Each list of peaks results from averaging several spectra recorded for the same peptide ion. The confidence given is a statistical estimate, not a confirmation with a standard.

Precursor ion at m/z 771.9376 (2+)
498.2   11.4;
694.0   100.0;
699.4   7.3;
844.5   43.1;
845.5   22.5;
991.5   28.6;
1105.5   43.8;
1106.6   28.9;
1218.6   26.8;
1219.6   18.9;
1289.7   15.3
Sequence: GVPALNFLGDILWK
How sure: strong
Elemental formula: C75H115N17O18
Order taken from the database: G1-V2, L8-K14
Peak annotations: 844.5 (y7), 991.5 (y8), 1105.5 (y9), 1218.6 (y10), 1289.7 (y11), 694.0 (y12^2+), 699.4 (b7), 845.5 (y7 isotope), 1106.6 (y9 isotope), 1219.6 (y10 isotope)

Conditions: Species: Zea mays. Fragmented using HCD. Low-resolution MS/MS; allow 0.5 m/z on fragment masses.